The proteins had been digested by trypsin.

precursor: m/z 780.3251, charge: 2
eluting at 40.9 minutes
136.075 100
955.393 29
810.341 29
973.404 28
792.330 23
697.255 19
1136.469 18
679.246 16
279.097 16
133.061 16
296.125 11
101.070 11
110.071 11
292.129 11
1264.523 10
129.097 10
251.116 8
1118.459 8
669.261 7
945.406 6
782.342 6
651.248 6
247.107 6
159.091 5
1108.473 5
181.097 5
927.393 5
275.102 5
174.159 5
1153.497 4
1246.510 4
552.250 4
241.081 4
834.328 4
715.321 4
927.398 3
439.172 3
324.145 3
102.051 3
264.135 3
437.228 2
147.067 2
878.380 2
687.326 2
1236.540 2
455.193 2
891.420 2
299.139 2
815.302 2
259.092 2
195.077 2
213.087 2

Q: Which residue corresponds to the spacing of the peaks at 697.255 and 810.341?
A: Spacing 113.086 -> leucine or isoleucine (L/I), residue mass 113.084.

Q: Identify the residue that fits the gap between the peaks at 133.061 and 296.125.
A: The interval measures 163.064 and matches tyrosine (Y), residue mass 163.063.

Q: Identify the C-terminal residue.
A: Asparagine, N.

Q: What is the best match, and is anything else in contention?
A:
1. EEDWHLYYQYN [firm]

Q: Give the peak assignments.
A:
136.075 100 [imm(Y)]
955.393 29 [b7-H2O]
810.341 29 [b6]
973.404 28 [b7]
792.330 23 [b6-H2O]
697.255 19 [b5]
1136.469 18 [b8]
679.246 16 [b5-H2O]
279.097 16 [y2-NH3]
133.061 16 [y1]
296.125 11 [y2]
101.070 11 [imm(Q)]
110.071 11 [imm(H)]
292.129 11 [internal YQ]
1264.523 10 [b9]
129.097 10 [?]
251.116 8 [?]
1118.459 8 [b8-H2O]
669.261 7 [a5]
945.406 6 [a7]
782.342 6 [a6]
651.248 6 [?]
247.107 6 [?]
159.091 5 [imm(W)]
1108.473 5 [a8]
181.097 5 [?]
927.393 5 [?]
275.102 5 [?]
174.159 5 [?]
1153.497 4 [?]
1246.510 4 [b9-H2O]
552.250 4 [?]
241.081 4 [b2-H2O]
834.328 4 [?]
715.321 4 [?]
927.398 3 [?]
439.172 3 [internal DWH]
324.145 3 [internal WH]
102.051 3 [?]
264.135 3 [internal YQ-CO]
437.228 2 [internal WHL]
147.067 2 [?]
878.380 2 [?]
687.326 2 [?]
1236.540 2 [?]
455.193 2 [internal YYQ]
891.420 2 [?]
299.139 2 [?]
815.302 2 [?]
259.092 2 [b2]
195.077 2 [?]
213.087 2 [?]